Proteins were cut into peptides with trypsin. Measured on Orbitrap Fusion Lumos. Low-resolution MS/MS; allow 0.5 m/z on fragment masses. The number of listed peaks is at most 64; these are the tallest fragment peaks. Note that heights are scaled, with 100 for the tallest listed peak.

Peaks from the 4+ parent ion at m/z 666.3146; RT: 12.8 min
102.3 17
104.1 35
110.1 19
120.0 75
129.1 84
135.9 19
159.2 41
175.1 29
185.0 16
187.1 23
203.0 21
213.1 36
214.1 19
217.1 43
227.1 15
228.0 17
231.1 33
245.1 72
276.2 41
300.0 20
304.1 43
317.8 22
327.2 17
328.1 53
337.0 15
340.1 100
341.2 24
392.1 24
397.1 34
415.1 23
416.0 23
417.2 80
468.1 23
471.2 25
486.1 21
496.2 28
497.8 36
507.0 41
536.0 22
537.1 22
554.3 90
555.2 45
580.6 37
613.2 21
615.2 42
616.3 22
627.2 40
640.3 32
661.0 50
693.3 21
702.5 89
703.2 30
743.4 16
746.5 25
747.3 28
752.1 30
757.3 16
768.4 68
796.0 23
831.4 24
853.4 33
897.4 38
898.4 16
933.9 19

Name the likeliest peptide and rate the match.
* FKPEIMPDDSVDEFDETIHLER [99%]

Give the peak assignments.
104.1 is imm. M; 110.1 is imm. H; 120.0 is imm. F; 175.1 is y1; 187.1 is b3++; 276.2 is b2; 304.1 is y2; 417.2 is y3; 554.3 is y4; 615.2 is b5; 616.3 is b5 isotope; 702.5 is y11++; 746.5 is b6; 752.1 is y12++ or b13++; 768.4 is y6; 853.4 is y14++; 897.4 is y7; 898.4 is y7 isotope

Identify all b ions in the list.
b2, b3, b5 and b6.

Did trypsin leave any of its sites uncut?
No site was missed.

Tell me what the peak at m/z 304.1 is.
The peak at m/z 304.1 belongs to y2, i.e. the last 2 residues (ER), charge 1+.